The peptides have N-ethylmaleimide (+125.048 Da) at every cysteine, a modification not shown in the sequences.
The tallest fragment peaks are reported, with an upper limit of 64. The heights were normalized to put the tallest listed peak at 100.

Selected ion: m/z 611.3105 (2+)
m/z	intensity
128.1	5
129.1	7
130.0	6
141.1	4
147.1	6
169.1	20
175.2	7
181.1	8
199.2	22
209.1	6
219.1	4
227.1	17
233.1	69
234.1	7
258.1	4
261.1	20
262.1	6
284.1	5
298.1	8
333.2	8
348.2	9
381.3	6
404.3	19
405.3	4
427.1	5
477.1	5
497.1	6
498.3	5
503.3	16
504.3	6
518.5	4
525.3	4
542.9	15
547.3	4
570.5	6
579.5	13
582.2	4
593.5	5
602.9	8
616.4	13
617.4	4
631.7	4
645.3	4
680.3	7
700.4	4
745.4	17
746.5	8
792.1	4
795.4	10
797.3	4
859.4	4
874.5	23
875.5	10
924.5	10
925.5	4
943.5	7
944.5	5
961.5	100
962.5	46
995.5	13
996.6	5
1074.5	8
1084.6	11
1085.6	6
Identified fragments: 175.2 [y(1) +R], 262.1 [y(2) +S], 333.2 [y(3) +A], 404.3 [y(4) +A], 503.3 [y(5) +V], 616.4 [y(6) +L], 745.4 [y(7) +E], 874.5 [y(8) +E], 961.5 [y(9) +S], 1074.5 [y(10) +I], 261.1 [b(2) +M(+15.99)I], 348.2 [b(3) +S], 477.1 [b(4) +E], 943.5 [y(9)-H2O], 233.1 [a(2)], 405.3 [y(4) 13C], 504.3 [y(5) 13C], 617.4 [y(6) 13C], 746.5 [y(7) 13C], 875.5 [y(8) 13C], 962.5 [y(9) 13C]
Best match: M(+15.99)ISEELVAASR
Match confidence: almost certain, 99%
Alternative assignments: none
Calculated mass: 1220.6071 Da
Precursor error: -0.5 ppm
Share of listed intensity explained: 57%
Cleavages seen: 10 of 10
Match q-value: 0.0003
Protein match: Leucine-rich repeat and WD repeat-containing protein 1 (LRWD1, Q9UFC0)
Position in protein: 194-204
Taxon: Homo sapiens
Observed mass: 1220.606 Da

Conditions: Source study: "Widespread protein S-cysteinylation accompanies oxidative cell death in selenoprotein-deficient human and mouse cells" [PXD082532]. Species listed for the study: Homo sapiens and Mus musculus. Proteins were digested with trypsin. Instrument: Orbitrap Fusion Lumos, HCD. Expect fragment mass errors of up to 0.5 m/z.